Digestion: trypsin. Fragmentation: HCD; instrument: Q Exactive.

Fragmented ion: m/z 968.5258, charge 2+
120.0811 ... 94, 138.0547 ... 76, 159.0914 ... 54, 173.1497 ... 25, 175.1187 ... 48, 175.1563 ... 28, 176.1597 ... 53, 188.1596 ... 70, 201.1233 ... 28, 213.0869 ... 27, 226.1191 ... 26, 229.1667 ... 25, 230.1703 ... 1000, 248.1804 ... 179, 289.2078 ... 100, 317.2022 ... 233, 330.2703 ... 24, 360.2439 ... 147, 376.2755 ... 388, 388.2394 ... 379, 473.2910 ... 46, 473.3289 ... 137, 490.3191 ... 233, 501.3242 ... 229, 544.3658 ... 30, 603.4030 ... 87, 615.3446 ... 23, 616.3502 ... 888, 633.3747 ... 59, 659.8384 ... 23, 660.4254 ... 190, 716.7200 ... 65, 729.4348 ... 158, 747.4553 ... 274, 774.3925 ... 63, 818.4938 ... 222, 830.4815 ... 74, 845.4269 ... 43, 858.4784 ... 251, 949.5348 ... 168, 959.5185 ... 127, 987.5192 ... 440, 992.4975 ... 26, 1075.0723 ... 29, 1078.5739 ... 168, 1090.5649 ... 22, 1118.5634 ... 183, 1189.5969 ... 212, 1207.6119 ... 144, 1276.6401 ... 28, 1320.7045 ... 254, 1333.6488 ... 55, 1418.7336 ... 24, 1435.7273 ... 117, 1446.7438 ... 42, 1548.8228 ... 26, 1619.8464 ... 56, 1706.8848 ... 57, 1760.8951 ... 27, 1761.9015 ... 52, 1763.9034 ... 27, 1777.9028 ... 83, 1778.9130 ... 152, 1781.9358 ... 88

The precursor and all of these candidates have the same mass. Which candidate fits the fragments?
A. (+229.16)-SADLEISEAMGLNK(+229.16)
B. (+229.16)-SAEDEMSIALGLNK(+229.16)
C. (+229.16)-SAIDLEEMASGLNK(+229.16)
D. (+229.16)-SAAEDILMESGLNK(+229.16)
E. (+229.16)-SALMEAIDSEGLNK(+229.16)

Answer: C

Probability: 99%
Marked peaks:
tag ion 230.1703
a(1)+ 289.2078
b(1)+ 317.2022
a(2)+ 360.2439
y(1)+ 376.2755
b(2)+ 388.2394
y(2)-NH3+ 473.2910
a(3)+ 473.3289
y(2)+ 490.3191
b(3)+ 501.3242
y(3)+ 603.4030
b(4)+ 616.3502
y(4)+ 660.4254
b(5)+ 729.4348
y(5)+ 747.4553
y(6)+ 818.4938
a(6)+ 830.4815
b(6)+ 858.4784
y(7)+ 949.5348
prec-H2O++ 959.5185
b(7)+ 987.5192
y(8)+ 1078.5739
a(8)+ 1090.5649
b(8)+ 1118.5634
b(9)+ 1189.5969
y(9)+ 1207.6119
b(10)+ 1276.6401
y(10)+ 1320.7045
b(11)+ 1333.6488
a(12)+ 1418.7336
y(11)+ 1435.7273
b(12)+ 1446.7438
y(12)+ 1548.8228
y(13)+ 1619.8464